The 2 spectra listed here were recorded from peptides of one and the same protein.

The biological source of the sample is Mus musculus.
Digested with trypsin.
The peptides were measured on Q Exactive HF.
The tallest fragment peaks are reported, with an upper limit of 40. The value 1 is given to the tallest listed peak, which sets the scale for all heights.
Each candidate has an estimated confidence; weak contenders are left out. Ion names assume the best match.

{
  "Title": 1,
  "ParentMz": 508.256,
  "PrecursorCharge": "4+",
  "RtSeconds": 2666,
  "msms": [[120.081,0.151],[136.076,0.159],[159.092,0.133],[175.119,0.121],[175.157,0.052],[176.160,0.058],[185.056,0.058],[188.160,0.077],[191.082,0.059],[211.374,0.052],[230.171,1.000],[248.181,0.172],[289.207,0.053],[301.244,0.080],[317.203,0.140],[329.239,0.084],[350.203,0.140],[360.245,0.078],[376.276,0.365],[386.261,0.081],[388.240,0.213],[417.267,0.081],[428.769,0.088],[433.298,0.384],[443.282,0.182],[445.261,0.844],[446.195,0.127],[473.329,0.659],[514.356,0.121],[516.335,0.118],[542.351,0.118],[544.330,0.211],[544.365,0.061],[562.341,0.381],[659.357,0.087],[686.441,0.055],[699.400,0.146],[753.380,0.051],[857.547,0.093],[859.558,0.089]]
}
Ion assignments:
- y1+, 376.276
- y2+, 433.298
- y3+, 562.341
- y4+, 699.400
- y4++, 350.203
- b1+, 317.203
- b2+, 388.240
- b3+, 445.261
- b4+, 544.330
- b5+, 659.357
- a1+, 289.207
- a2+, 360.245
- a3+, 417.267
- a4+, 516.335
- immonium W, 159.092
- cleaved tag, 230.171
Assignment: (tmt)-SAGVDDQENWHEGK(tmt) 0.99

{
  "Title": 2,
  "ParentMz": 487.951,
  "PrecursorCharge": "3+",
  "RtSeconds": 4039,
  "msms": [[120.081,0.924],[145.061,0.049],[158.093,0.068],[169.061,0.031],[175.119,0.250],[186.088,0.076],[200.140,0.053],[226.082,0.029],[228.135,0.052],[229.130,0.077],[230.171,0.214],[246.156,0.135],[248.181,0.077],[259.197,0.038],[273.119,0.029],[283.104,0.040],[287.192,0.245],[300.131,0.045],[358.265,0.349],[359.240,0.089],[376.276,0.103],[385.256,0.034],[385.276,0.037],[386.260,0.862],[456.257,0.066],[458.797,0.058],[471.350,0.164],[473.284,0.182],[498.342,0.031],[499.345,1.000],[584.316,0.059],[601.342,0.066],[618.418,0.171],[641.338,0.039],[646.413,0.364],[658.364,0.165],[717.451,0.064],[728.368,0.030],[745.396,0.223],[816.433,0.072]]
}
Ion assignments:
- y1+, 175.119
- y2+, 246.156
- y3+, 359.240
- y4+, 473.284
- y5+, 601.342
- y6+, 658.364
- y7+, 745.396
- y8+, 816.433
- b1+, 287.192
- b2+, 386.260
- b3+, 499.345
- b4+, 646.413
- b5+, 717.451
- y1-NH3+, 158.093
- y2-NH3+, 229.130
- y4-NH3+, 456.257
- y5-NH3+, 584.316
- y6-NH3+, 641.338
- y7-NH3+, 728.368
- a1+, 259.197
- a2+, 358.265
- a3+, 471.350
- a4+, 618.418
- internal SG, 145.061
- internal GQ, 186.088
- internal NL-CO, 200.140
- internal NL, 228.135
- internal SGQ, 273.119
- internal GQN, 300.131
- immonium F, 120.081
- cleaved tag, 230.171
Assignment: (tmt)-GVLFASGQNLAR 0.99

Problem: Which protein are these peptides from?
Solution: Cytosol aminopeptidase (Lap3, Q9CPY7).

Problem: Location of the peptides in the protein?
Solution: SAGVDDQENWHEGK (105-118), GVLFASGQNLAR (189-200).

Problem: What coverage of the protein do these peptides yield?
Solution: The covered part amounts to 26 of 519 residues (5%).